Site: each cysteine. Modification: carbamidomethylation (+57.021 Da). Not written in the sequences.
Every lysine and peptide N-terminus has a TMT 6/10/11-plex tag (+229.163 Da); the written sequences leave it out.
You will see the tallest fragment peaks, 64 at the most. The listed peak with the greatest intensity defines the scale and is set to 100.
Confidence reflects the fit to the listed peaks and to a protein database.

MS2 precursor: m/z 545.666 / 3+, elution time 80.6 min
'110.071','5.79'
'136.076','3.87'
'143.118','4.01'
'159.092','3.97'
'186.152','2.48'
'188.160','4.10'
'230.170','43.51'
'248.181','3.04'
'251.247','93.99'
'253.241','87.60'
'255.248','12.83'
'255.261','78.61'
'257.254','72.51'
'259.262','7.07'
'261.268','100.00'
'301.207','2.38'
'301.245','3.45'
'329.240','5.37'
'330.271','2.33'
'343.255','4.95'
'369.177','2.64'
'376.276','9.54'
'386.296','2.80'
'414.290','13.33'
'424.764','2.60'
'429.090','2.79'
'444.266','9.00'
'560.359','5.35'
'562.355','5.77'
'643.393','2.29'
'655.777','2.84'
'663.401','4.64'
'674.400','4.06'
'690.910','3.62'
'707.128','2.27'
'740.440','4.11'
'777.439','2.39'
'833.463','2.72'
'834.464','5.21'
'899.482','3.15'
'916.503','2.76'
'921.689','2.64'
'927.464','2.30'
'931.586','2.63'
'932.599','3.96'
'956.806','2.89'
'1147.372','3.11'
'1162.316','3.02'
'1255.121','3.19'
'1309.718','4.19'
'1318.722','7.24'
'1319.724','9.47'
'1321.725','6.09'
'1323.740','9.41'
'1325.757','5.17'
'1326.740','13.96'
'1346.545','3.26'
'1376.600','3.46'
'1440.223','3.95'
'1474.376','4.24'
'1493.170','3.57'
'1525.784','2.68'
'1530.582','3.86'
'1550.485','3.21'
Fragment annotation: 376.276: y1 | 562.355: y2 | 663.401: y3 | 777.439: y4 | 834.464: y5 | 329.240: b1 | 444.266: b2 | 301.245: a1 | 159.092: imm. W | 230.170: cleaved tag
Hits:
#1 VDKGNTWK, 90%
Modifications: only the fixed ones
Elemental formula: C66[13C]12H126N15[15N]3O19
Monoisotopic mass: 1633.9760 Da
Bond coverage: 7 of 7
Protein: Sialate O-acetylesterase (MGAL_10B088044, A0A8B6FQ59)
Taxon: Mytilus galloprovincialis
Neutral mass: 1633.976 Da
Order not shown by the fragments: none

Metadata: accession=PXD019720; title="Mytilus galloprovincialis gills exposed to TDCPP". Taxon: Mytilus galloprovincialis. Conditions of this sample: run type: fraction series; material: gills; mixed conditions: control, solvent control (acetone) and TDCPP 10 µg/L at 7 and 28 days; extract: high pH reversed-phase peptide fraction; fraction: fraction 7. The sample was digested using trypsin. The spectra were recorded on LTQ Orbitrap Elite.